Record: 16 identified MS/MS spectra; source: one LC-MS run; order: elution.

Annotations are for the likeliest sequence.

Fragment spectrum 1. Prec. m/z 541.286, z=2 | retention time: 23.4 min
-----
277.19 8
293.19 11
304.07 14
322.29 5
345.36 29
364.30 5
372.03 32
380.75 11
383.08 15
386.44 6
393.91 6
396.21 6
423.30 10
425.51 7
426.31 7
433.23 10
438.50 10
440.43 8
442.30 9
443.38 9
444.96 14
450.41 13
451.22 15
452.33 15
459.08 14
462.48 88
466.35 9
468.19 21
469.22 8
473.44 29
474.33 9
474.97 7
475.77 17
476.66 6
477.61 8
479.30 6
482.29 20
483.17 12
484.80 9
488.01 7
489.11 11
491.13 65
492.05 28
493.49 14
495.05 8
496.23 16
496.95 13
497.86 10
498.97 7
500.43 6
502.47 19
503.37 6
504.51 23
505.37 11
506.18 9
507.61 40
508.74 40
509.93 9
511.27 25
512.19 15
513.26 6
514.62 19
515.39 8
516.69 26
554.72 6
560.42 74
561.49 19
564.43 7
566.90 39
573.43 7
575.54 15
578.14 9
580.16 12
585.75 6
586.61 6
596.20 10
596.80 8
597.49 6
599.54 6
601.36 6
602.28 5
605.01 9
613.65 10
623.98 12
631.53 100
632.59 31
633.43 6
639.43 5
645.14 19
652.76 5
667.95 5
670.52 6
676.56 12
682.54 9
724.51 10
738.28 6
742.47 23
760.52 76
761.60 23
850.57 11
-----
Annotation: {"b3": 322.29, "y3": 345.36, "a4": 423.30, "b4-H2O": 433.23, "b4": 451.22, "y8²⁺": 462.48, "y4": 473.44, "y4+i": 474.33, "y9²⁺": 491.13, "y5": 560.42, "y5+i": 561.49, "y6": 631.53, "y6+i": 632.59, "y7": 760.52, "y7+i": 761.60, "b8": 850.57}
Peptide: TGYEASKLGR (confidence 0.99)
Modifications: none
Calculated monoisotopic mass: 1080.5564 Da
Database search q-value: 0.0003

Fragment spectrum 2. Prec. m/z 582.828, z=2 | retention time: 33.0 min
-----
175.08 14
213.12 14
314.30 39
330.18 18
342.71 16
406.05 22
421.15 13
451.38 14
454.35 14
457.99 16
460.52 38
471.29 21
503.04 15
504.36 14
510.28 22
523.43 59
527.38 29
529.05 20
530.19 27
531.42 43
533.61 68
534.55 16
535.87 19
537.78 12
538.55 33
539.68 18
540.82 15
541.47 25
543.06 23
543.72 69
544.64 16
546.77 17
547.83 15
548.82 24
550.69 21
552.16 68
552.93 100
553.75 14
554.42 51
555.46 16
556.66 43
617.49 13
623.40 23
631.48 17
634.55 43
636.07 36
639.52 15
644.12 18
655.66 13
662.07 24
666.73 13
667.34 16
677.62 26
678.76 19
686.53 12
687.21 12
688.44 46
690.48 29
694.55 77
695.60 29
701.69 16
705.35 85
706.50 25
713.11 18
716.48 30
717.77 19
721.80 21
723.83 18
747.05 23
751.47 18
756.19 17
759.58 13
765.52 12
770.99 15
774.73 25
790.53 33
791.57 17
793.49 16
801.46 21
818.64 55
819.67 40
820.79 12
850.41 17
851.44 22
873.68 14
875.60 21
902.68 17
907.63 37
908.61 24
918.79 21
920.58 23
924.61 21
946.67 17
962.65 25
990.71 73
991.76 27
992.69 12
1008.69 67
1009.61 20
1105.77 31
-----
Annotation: {"b4-NH3": 454.35, "y4": 460.52, "b4": 471.29, "y5": 531.42, "b5-NH3": 617.49, "b5": 634.55, "b6-NH3": 688.44, "y6": 694.55, "y6+i": 695.60, "y7": 793.49, "b7": 818.64, "y8": 907.63, "y8+i": 908.61, "b9": 990.71, "b9+i": 991.76, "y9": 1008.69, "y9+i": 1009.61}
Peptide: RTNVYAITAR (confidence 0.99)
Modifications: none
Calculated monoisotopic mass: 1163.6411 Da
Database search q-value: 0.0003

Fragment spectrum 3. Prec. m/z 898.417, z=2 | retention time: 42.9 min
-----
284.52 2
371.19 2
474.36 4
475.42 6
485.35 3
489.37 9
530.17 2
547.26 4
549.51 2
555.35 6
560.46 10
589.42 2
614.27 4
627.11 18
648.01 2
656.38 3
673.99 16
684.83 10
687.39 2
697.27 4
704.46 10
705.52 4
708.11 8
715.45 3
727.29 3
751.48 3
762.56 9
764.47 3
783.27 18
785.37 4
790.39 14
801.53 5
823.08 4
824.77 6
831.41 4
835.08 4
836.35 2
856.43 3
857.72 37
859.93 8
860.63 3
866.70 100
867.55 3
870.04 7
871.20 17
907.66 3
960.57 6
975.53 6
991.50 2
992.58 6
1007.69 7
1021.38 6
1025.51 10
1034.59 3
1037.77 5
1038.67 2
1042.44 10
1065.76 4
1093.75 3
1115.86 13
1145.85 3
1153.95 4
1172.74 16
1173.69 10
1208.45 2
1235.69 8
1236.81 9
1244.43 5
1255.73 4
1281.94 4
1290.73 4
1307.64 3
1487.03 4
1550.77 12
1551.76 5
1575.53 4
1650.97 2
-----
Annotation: {"b4-NH3": 371.19, "y5": 489.37, "y6": 560.46, "b13-H2O²⁺": 673.99, "y8 or a7": 762.56, "b7": 790.39, "b9": 1034.59, "b11": 1236.81, "b12-NH3": 1290.73, "b12": 1307.64, "b15": 1550.77, "b15+i": 1551.76}
Peptide: TGDNVRFM[Oxidation]PSDAGGEVK (confidence 0.90)
Modifications: oxidation on M8
Calculated monoisotopic mass: 1794.8207 Da
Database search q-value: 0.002

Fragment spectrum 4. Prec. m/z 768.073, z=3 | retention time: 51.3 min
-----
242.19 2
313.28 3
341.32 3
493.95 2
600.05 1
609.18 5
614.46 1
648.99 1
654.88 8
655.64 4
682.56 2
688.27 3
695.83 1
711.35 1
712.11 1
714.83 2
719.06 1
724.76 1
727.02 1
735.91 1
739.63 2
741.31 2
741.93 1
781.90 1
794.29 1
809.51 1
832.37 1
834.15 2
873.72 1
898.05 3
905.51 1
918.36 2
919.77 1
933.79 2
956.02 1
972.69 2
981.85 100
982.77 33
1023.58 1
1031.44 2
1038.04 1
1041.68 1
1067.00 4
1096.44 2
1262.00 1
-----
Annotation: {"a4": 313.28, "b4": 341.32, "y20³⁺": 654.88, "y20²⁺": 981.85, "y22²⁺": 1067.00}
Peptide: LGAVPAMTTASEAAGKQGVESKAK (confidence 0.90)
Modifications: none
Calculated monoisotopic mass: 2301.1998 Da
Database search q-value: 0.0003

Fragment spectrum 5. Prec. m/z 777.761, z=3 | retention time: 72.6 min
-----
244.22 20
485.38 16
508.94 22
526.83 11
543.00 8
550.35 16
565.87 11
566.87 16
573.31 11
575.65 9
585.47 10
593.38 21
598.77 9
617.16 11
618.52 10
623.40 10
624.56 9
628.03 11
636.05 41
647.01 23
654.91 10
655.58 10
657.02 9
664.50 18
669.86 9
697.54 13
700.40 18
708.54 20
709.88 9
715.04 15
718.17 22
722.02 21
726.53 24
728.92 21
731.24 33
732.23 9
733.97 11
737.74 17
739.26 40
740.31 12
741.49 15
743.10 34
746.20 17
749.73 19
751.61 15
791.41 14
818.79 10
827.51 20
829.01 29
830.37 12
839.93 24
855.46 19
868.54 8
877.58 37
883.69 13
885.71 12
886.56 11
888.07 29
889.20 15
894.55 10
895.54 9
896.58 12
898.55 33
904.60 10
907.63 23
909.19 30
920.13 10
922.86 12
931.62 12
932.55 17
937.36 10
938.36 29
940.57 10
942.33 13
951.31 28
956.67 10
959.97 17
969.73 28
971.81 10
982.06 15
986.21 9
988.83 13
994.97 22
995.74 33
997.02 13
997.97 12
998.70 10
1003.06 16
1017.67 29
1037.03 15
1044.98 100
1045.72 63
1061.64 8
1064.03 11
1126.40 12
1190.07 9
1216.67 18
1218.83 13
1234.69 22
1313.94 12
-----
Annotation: {"y2": 244.22, "y13²⁺": 657.02, "y8": 827.51, "y9": 898.55, "b8": 904.60, "y18²⁺": 940.57, "y10": 969.73, "b20²⁺": 1044.98, "b11": 1234.69}
Peptide: [Gln->pyro-Glu]-QLINSHVEDNTKAAALTKAVPK (confidence 0.99)
Modifications: cyclisation to pyroglutamate on the N-terminus
Calculated monoisotopic mass: 2330.2594 Da
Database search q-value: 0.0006

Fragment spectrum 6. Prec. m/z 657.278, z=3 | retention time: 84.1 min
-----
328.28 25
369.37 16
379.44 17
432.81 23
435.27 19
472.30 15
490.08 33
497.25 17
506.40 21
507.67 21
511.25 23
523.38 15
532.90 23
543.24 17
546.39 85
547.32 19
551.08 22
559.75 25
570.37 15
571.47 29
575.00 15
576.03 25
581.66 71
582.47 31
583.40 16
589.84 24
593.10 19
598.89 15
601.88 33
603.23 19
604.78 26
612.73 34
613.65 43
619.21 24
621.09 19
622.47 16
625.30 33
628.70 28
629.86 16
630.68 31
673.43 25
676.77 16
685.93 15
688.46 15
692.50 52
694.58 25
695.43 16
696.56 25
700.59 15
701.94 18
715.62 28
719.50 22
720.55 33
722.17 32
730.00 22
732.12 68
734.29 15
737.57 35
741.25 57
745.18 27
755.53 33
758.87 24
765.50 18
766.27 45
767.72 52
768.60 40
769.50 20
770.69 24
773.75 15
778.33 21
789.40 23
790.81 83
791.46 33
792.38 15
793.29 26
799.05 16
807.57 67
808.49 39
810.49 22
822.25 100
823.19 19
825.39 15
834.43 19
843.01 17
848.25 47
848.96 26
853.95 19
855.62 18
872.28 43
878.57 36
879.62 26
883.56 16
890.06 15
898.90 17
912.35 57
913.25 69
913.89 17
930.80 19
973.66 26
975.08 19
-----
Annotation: {"y4": 490.08, "b5": 625.30, "b13²⁺": 848.25, "b14²⁺": 912.35}
Peptide: RTDDHEEWFTYVDEQ (confidence 0.85)
Modifications: none
Calculated monoisotopic mass: 1968.8126 Da
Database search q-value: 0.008

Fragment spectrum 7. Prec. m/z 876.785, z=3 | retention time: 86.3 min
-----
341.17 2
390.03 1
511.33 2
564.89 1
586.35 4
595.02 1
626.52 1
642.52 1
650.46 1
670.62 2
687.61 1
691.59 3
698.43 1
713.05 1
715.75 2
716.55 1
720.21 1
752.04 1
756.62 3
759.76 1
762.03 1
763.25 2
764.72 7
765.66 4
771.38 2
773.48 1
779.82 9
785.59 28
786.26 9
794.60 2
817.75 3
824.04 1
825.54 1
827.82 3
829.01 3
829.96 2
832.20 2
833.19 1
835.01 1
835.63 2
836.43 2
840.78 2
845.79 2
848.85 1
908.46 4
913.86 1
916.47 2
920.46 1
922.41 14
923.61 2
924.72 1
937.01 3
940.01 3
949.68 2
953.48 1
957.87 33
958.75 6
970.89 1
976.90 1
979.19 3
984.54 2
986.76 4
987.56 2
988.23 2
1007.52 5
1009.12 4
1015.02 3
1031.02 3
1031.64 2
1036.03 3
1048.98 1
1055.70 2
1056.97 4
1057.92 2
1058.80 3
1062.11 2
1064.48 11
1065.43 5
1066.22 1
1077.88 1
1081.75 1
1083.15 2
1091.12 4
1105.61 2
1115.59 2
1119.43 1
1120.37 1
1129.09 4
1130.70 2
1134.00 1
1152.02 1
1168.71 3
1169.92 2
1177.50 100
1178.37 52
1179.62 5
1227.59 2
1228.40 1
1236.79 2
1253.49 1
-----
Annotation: {"y13²⁺": 764.72, "b14²⁺": 779.82, "b7": 786.26, "y16²⁺": 922.41, "y17²⁺": 957.87, "y19²⁺": 1064.48, "y21²⁺": 1177.50, "b22²⁺": 1227.59}
Peptide: FKPENVAEGEFPLVGTPEQVRER (confidence 0.99)
Modifications: none
Calculated monoisotopic mass: 2627.3344 Da
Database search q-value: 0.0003

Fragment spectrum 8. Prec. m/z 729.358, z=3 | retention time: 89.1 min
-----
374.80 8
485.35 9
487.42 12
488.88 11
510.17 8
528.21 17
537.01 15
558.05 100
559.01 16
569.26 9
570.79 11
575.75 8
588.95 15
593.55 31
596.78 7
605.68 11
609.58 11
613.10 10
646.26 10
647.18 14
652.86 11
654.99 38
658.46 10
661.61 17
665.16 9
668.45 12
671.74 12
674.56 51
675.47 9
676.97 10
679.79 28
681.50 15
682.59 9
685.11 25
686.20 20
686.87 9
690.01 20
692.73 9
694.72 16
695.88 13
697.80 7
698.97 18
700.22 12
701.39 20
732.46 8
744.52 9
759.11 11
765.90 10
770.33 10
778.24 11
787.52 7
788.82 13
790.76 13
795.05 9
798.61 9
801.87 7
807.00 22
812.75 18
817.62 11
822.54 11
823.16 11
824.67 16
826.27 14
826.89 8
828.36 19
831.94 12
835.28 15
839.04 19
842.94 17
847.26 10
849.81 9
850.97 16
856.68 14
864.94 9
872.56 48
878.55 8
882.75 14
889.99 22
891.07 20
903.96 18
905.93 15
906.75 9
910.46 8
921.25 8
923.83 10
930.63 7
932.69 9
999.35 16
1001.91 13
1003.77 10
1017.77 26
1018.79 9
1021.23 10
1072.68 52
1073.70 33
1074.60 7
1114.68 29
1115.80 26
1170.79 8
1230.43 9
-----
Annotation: {"b10²⁺": 537.01, "y10²⁺": 558.05, "y11²⁺": 593.55, "b6": 668.45, "y6": 674.56, "y6+i": 675.47, "y7": 787.52, "b8": 930.63, "y9": 1017.77, "y9+i": 1018.79, "b10": 1072.68, "b10+i": 1073.70, "y10": 1114.68}
Peptide: SSENIHYVAAPDDLDAIVEK (confidence 0.99)
Modifications: none
Calculated monoisotopic mass: 2185.0539 Da
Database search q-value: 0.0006

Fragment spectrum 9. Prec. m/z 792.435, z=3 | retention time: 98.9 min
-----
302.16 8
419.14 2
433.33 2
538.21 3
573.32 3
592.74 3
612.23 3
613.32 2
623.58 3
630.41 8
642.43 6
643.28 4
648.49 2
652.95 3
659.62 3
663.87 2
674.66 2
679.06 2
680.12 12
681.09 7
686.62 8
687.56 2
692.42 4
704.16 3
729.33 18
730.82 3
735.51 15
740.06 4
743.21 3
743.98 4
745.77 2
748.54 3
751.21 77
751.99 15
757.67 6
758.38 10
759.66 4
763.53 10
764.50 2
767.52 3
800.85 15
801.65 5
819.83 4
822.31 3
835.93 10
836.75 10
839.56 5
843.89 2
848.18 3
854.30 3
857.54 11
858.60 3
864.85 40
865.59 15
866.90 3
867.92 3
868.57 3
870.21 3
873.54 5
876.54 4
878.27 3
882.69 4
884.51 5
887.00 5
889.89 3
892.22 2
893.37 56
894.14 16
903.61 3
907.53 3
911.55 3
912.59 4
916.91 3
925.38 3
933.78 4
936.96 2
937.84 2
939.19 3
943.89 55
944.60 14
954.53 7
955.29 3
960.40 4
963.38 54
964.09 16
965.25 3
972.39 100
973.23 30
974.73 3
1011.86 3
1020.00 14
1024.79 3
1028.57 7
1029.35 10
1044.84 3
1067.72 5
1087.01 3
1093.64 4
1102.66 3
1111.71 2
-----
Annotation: {"b4": 433.33, "y5-H2O or b7-H2O": 630.41, "y22³⁺": 735.51, "y14²⁺": 751.21, "b9-H2O": 758.38, "y15²⁺": 800.85, "y16²⁺": 835.93, "b10-H2O": 857.54, "b10-H2O+i": 858.60, "y17²⁺ or b19²⁺": 864.85, "y18²⁺": 893.37, "y8": 903.61, "y19²⁺": 943.89, "a11": 944.60, "b11 or y20²⁺": 972.39}
Peptide: ATFLGTGGAVPTTARAPSAFLVNR (confidence 0.99)
Modifications: none
Calculated monoisotopic mass: 2374.2757 Da
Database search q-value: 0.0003

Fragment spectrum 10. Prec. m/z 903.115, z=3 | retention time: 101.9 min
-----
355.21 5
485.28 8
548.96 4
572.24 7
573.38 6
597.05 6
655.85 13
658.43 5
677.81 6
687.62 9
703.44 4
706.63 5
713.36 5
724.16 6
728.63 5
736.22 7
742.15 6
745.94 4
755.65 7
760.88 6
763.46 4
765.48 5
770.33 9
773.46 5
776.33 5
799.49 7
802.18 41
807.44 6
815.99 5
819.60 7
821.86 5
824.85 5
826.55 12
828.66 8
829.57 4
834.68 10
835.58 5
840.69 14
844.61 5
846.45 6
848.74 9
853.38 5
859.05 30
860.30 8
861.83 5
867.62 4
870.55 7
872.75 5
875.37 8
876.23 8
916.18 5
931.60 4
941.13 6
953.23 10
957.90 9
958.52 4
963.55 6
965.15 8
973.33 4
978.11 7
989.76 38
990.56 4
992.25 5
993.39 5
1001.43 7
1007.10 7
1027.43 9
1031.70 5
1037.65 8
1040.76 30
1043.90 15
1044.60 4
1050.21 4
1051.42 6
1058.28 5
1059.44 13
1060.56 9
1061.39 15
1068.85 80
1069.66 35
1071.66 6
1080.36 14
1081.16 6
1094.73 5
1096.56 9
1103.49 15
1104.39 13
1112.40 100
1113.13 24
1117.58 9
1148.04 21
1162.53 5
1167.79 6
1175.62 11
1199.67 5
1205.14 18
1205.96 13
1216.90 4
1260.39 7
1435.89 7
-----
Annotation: {"b5": 485.28, "b6": 572.24, "y12²⁺": 687.62, "y14²⁺": 773.46, "y15²⁺": 802.18, "y17²⁺": 916.18, "y18²⁺": 989.76, "b20²⁺": 1027.43, "y20²⁺": 1068.85, "y21²⁺": 1112.40, "y22²⁺": 1148.04, "b12": 1162.53}
Peptide: GLENASGTFDIGGDLTVHRLGFGAM[Oxidation]R (confidence 0.98)
Modifications: oxidation on M25
Calculated monoisotopic mass: 2706.3184 Da
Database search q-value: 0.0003

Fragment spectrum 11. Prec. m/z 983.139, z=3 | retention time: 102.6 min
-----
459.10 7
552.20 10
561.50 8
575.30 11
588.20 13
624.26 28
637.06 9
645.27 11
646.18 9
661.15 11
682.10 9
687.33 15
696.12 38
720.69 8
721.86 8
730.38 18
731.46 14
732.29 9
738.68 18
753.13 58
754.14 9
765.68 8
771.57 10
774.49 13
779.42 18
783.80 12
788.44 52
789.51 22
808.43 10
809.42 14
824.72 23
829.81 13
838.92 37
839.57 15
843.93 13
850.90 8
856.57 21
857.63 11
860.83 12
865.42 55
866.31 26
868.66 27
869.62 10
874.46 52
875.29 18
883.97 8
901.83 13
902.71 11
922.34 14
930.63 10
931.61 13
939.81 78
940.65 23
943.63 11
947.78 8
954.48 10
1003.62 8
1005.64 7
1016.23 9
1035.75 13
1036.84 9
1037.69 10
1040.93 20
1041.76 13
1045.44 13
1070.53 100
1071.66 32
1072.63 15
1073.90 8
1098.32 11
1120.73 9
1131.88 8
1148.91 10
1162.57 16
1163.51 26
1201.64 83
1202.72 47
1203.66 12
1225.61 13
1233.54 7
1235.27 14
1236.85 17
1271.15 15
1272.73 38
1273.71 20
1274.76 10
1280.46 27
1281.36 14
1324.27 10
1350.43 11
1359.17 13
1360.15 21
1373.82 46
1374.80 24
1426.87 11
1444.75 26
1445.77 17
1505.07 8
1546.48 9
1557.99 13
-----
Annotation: {"y6": 624.26, "y12²⁺": 637.06, "b13²⁺": 696.12, "b7-H2O": 771.57, "b16²⁺": 838.92, "y8": 868.66, "y8+i": 869.62, "b17²⁺": 874.46, "b18²⁺": 939.81, "b9": 1035.75, "b9+i": 1036.84, "b20²⁺": 1040.93, "y10": 1070.53, "y10+i": 1071.66, "b21²⁺": 1098.32, "b10": 1148.91, "y11": 1201.64, "y11+i": 1202.72, "y24²⁺": 1233.54, "y12": 1272.73, "y12+i": 1273.71, "y13": 1373.82, "y13+i": 1374.80, "y14": 1444.75, "y14+i": 1445.77, "y15 or b15-NH3": 1557.99}
Peptide: SEHKHAVFVLGNALATAMSDDEFSSAGR (confidence 0.90)
Modifications: none
Calculated monoisotopic mass: 2946.3930 Da
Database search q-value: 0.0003

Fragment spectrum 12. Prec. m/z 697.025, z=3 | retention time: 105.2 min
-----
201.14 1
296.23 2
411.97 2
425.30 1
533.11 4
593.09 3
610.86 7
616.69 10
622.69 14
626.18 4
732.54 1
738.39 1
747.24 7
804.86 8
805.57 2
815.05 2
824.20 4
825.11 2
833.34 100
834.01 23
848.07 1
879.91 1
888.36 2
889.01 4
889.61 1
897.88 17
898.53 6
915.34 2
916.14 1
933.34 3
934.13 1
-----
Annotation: {"b3": 296.23, "y9²⁺": 533.11, "y16³⁺": 622.69, "y10²⁺": 626.18, "y12²⁺": 747.24, "y13²⁺": 804.86, "y7-NH3": 805.57, "y14²⁺": 833.34, "y15²⁺": 897.88}
Peptide: [Gln->pyro-Glu]-QIAEGDELWIELPEKHAK (confidence 0.90)
Modifications: cyclisation to pyroglutamate on the N-terminus
Calculated monoisotopic mass: 2088.0528 Da
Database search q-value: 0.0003

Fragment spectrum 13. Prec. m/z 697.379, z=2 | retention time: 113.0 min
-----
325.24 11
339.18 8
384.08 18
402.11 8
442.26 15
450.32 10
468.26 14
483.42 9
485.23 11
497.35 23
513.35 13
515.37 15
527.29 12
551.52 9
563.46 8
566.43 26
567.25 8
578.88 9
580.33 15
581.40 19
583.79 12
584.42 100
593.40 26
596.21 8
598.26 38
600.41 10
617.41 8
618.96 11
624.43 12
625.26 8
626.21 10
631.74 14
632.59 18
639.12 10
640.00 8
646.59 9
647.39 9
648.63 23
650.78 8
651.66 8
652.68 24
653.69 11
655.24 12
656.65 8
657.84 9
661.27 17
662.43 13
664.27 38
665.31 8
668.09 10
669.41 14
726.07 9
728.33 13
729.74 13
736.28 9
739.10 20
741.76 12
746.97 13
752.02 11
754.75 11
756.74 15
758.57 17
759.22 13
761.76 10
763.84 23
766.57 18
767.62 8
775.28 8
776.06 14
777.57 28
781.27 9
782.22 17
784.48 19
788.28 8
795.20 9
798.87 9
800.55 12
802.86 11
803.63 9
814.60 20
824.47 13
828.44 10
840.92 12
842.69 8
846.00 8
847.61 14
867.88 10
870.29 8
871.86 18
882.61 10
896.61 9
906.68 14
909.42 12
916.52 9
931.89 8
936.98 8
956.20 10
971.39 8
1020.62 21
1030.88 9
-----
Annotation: {"y5": 593.40, "b5-NH3": 600.41, "b5": 617.41, "y6": 664.27, "y6+i": 665.31, "y7": 777.57, "y8": 906.68, "y9": 1020.62}
Peptide: IFINEIASLAM[Oxidation]R (confidence 0.90)
Modifications: oxidation on M11
Calculated monoisotopic mass: 1392.7435 Da
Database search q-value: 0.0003

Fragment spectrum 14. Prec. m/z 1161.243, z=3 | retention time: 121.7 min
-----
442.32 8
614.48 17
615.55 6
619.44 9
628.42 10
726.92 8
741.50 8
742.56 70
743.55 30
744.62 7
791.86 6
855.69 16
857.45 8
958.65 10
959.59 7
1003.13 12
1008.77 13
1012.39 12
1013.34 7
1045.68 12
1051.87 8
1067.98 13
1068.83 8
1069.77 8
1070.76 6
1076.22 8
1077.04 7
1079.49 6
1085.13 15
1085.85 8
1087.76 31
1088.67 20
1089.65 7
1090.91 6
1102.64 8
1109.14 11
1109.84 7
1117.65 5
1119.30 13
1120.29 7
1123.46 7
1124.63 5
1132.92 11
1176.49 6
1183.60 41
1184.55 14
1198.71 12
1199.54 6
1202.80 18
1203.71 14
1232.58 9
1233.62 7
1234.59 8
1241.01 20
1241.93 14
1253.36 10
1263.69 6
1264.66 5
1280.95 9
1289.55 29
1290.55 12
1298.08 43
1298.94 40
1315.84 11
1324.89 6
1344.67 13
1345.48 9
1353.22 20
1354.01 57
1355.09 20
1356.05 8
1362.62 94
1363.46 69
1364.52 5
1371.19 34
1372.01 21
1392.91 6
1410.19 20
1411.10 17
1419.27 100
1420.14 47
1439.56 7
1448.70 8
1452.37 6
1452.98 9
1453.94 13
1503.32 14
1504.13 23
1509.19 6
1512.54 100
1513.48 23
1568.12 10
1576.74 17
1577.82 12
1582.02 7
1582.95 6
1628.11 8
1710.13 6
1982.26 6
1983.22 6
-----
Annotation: {"b5-H2O": 442.32, "b6-H2O": 628.42, "b7-H2O": 741.50, "y5": 742.56, "y5+i": 743.55, "y13²⁺": 855.69, "y6": 857.45, "y7": 958.65, "y7+i": 959.59, "y16²⁺": 1012.39, "y17²⁺": 1076.22, "y26³⁺": 1085.13, "y8": 1087.76, "y8+i": 1088.67, "b10": 1117.65, "y18²⁺": 1132.92, "y19²⁺": 1183.60, "y9": 1202.80, "y9+i": 1203.71, "y20²⁺": 1241.01, "y21²⁺": 1298.08, "y10": 1315.84, "y22²⁺": 1362.62, "b25²⁺": 1452.37, "y11": 1452.98, "y25²⁺": 1576.74, "y12": 1582.02, "y12+i": 1582.95, "y13": 1710.13}
Peptide: SAATEWLENDTIQSLLKEHLDETDYRIYK (confidence 0.99)
Modifications: none
Calculated monoisotopic mass: 3480.7049 Da
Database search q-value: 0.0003

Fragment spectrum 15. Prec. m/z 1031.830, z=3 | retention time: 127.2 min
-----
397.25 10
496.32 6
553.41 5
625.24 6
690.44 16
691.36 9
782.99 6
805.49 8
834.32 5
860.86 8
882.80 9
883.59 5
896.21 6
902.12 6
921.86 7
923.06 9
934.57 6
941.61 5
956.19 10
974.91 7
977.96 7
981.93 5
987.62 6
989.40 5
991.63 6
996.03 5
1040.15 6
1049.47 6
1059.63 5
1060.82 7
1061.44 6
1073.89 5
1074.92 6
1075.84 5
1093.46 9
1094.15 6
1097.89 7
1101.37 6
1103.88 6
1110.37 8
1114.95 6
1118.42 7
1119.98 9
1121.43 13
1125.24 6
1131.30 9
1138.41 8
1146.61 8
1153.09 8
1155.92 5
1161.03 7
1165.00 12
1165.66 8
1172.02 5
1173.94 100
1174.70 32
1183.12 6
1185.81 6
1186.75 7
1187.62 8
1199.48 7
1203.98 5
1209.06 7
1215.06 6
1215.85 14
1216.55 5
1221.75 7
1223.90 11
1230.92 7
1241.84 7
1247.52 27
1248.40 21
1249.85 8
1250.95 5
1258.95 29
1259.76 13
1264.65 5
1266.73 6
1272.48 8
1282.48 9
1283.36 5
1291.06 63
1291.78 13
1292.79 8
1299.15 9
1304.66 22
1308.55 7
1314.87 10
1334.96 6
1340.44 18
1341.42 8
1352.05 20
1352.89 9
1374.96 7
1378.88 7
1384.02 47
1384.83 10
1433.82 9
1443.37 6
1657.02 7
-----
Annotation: {"b4-H2O": 397.25, "y5": 553.41, "y6": 690.44, "y6+i": 691.36, "y7": 805.49, "y22³⁺ or b23-H2O³⁺": 860.86, "y15²⁺": 882.80, "y24³⁺": 923.06, "y17²⁺": 996.03, "y10-NH3": 1121.43, "y19²⁺": 1125.24, "y10": 1138.41, "y20²⁺": 1173.94, "b11": 1216.55, "y21²⁺": 1247.52, "y11": 1266.73, "y22²⁺": 1291.06, "y23²⁺": 1340.44, "y24²⁺": 1384.02}
Peptide: [Acetyl]-SVVSVSM[Oxidation]PEELLNRIDQFADDHGYTGR (confidence 0.90)
Modifications: acetylation on the N-terminus and oxidation on M7
Calculated monoisotopic mass: 3092.4509 Da
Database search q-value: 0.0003

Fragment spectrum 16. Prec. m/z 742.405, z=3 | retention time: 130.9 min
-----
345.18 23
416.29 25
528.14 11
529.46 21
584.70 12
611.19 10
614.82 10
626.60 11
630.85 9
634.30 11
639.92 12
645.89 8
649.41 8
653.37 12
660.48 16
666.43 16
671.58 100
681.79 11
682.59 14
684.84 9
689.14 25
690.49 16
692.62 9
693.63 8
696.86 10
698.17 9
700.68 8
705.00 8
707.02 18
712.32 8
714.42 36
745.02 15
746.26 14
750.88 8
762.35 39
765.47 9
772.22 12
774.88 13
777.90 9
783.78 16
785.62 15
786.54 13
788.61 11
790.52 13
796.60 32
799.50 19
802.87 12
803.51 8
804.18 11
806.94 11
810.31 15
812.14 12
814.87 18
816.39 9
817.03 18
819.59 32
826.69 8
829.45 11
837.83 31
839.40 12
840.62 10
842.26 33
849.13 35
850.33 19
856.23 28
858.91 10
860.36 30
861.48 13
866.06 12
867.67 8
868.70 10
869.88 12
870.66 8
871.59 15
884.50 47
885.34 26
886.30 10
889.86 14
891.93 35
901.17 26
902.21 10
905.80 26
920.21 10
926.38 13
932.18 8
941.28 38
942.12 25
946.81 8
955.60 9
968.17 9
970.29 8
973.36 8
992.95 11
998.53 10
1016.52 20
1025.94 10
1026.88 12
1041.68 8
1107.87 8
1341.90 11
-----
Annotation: {"y3": 345.18, "y4": 416.29, "y5": 529.46, "y6": 660.48, "y13²⁺": 671.58, "y7-NH3": 714.42, "b16²⁺": 849.13, "y8": 860.36, "y8+i": 861.48, "b8": 884.50, "b8+i": 885.34, "b18²⁺": 941.28, "y10": 1016.52, "b20²⁺": 1025.94}
Peptide: ERITDAVVPVEGVEAMLAGLR (confidence 0.99)
Modifications: none
Calculated monoisotopic mass: 2224.1886 Da
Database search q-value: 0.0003

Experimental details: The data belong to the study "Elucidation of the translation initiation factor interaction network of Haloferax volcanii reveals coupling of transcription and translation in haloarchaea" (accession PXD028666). The sample analysed here came from Haloferax volcanii. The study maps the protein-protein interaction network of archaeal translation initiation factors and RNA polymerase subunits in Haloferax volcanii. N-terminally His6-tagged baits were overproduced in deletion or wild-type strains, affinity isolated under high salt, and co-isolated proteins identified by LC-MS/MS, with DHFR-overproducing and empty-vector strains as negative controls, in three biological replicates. Sample conditions: material: cytoplasmic extract, nickel affinity eluate; extract: His6-tag co-affinity isolation, tryptic digest. Peptides were generated by digestion with trypsin. Spectra were recorded on LTQ Orbitrap Velos using CID fragmentation. Fragments were measured at unit resolution, so match them within 0.5 m/z.